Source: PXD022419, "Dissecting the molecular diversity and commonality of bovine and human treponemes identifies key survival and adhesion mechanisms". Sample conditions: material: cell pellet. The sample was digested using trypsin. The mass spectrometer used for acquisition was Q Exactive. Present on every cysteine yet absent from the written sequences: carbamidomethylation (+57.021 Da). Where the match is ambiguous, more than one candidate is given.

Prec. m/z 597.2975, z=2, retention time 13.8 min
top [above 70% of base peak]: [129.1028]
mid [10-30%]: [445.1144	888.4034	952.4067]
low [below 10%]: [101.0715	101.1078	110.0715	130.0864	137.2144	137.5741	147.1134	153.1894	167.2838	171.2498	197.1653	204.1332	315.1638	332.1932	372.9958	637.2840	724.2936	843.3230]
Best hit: KLAEDSAM(+15.99)QGK - 0.90
Modified residues: oxidation on M8
Formula: C48H84N14O19S
Calculated mass: 1192.5758 Da
Error: +3.9 ppm
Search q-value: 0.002
Precursor neutral mass: 1192.580 Da
Order not fixed by the main ion series: K1-L2, A3-M8
Assignments: 101.0715 (Imm-Q), 101.1078 (a(1)), 129.1028 (y(1)-H2O), 130.0864 (y(1)-NH3), 147.1134 (y(1)), 204.1332 (y(2)), 315.1638 (y(3)-NH3), 332.1932 (y(3)), 888.4034 (y(9)-CH4SO), 952.4067 (y(9))